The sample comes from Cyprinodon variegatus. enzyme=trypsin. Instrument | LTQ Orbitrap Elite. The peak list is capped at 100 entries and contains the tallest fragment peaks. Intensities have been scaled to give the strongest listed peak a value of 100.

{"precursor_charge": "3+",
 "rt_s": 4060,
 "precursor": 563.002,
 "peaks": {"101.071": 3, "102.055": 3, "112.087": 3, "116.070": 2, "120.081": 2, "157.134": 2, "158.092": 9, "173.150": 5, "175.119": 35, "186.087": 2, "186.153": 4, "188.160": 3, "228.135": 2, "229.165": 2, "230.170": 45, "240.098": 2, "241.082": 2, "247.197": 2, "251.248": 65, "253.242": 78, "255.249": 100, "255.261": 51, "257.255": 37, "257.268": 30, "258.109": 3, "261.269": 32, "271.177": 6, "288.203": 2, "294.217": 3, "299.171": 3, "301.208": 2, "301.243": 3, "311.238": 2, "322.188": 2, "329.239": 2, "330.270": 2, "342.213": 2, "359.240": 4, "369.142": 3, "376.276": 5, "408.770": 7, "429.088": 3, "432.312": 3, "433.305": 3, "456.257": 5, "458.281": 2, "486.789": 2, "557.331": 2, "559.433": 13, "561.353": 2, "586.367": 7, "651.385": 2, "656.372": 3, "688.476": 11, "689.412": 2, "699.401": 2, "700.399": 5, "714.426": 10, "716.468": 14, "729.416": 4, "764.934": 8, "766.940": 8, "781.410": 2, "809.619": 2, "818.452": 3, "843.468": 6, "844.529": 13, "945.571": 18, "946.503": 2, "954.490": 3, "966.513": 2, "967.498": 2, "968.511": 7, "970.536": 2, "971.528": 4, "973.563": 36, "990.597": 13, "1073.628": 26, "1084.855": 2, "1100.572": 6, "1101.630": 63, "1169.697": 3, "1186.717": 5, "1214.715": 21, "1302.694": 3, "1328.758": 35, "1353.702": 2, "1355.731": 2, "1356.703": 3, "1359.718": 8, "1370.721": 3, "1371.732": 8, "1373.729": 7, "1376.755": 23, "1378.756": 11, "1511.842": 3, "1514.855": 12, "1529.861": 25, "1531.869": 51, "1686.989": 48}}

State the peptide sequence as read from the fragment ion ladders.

A precursor at m/z 563.002 with charge 3+ means a neutral mass of 1685.984 Da.

y ladder, read from the C-terminal end, beginning with water plus a proton (19.018):
y1 175.119: +156.101 = R
y2 288.203: +113.084 = L/I
y3 359.240: +71.037 = A
y5 586.367: +227.127 = a gap consistent with A + R, or L/I + N, or Q + V
y6 714.426: +128.059 = Q
y7 843.468: +129.042 = E
y8 971.528: +128.060 = Q
y9 1100.572: +129.044 = E
Gap between the last y ion and the whole peptide (MH+): 586.42 = K(+229.16) with the terminal +229.16

Start at 1.007 (a proton) and follow the b series from the N-terminus:
b2 716.468: +715.461 = a gap consistent with E + K(+229.16), after taking off the terminal +229.16
b3 844.529: +128.061 = Q
b4 973.563: +129.034 = E
b5 1101.630: +128.067 = Q
b6 1214.715: +113.085 = L/I
b7 1328.758: +114.043 = N
MH+ less water exceeds the last b ion by 340.22, corresponding to an unresolved gap

This spectrum was matched to (tmt)-K(tmt)EQEQLNALR, which has a computed mass of 1685.983 Da. The masses do not tell L from I, so that choice is not read from the ladders.

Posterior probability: 99%
Peak labels: 101.071 imm. Q; 102.055 imm. E; 112.087 imm. R-NH3; 158.092 y1-NH3; 175.119 y1; 230.170 cleaved tag; 271.177 y2-NH3; 288.203 y2; 294.217 b1²⁺; 299.171 internal LNA; 342.213 y3-NH3; 359.240 y3; 456.257 y4-NH3; 557.331 prec-NH3³⁺; 559.433 a1; 586.367 y5; 656.372 b7-NH3²⁺; 688.476 a2; 700.399 b8²⁺; 714.426 y6; 716.468 b2; 843.468 y7; 844.529 b3; 945.571 a4; 971.528 y8; 973.563 b4; 1073.628 a5; 1100.572 y9; 1101.630 b5; 1186.717 a6; 1214.715 b6; 1328.758 b7; 1686.989 prec